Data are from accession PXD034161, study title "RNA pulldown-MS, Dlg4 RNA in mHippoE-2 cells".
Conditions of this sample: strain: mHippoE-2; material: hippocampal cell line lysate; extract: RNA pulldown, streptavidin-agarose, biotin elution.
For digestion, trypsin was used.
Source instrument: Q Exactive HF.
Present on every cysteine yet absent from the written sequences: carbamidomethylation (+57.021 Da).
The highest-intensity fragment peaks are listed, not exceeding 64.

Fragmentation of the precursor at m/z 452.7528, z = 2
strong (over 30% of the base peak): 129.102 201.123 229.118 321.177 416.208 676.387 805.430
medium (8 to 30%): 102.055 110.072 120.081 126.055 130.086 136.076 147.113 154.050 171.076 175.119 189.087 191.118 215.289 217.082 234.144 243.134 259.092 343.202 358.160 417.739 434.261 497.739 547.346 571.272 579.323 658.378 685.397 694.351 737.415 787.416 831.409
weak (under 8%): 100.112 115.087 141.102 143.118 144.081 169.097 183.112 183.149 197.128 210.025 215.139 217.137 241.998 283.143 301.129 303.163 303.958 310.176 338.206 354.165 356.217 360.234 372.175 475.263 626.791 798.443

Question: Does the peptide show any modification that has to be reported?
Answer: No, none to report.

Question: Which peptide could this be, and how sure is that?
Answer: VEEILSSK, probability 0.99

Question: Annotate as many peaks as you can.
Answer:
imm E 102.055
y1-18 129.102
y1-17 130.086
y1 147.113
a2 201.123
internal EI-28 215.139
b2 229.118
y2 234.144
internal EI 243.134
internal EE 259.092
y3-18 303.163
y3 321.177
internal EIL-18 338.206
internal EEI-18 354.165
internal EIL 356.217
b3 358.160
internal EEI 372.175
y4 434.261
y5 547.346
y6-18 658.378
y6 676.387
y7-18 787.416
y7 805.430